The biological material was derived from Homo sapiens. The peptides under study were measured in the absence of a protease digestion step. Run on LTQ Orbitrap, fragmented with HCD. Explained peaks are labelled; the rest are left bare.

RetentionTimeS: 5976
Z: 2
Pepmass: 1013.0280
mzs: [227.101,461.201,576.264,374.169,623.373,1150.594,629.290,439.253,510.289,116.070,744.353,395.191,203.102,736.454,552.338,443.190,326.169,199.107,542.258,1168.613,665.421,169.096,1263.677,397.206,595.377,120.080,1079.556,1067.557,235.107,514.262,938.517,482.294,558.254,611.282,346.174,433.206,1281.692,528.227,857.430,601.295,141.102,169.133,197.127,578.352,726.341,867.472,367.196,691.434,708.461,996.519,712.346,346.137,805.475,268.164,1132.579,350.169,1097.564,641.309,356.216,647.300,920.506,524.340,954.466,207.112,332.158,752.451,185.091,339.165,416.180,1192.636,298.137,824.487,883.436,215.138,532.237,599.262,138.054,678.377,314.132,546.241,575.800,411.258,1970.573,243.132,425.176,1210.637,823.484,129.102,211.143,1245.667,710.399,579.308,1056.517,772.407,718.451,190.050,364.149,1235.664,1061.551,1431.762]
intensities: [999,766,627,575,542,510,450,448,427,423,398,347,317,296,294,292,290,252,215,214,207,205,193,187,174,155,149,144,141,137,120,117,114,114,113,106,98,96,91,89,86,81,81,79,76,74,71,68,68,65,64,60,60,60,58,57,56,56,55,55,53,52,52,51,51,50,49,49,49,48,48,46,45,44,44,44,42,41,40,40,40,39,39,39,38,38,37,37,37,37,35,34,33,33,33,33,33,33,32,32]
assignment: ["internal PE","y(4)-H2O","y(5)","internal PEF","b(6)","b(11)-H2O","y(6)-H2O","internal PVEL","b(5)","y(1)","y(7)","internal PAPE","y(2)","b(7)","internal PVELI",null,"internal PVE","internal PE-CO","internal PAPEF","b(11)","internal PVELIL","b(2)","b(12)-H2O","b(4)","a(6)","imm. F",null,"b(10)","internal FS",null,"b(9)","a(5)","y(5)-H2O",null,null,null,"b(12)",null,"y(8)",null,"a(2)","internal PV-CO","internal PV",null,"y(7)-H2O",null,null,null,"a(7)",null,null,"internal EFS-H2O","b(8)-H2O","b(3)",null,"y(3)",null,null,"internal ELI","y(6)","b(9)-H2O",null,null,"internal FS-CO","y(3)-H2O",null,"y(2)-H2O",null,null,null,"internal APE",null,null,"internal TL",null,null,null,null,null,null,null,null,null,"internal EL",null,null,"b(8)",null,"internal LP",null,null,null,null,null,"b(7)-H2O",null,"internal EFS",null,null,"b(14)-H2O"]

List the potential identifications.
APVELILSDETLPAPEFSP
Posterior probability: 99%

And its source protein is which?
Alpha-1B-glycoprotein (A1BG, P04217), residues 295 to 313.

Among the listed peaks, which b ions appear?
b2, b3, b4, b5, b6, b7, b8, b9, b10, b11 and b12.

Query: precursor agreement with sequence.
The expected m/z is 1013.0250, making the error +3.0 ppm.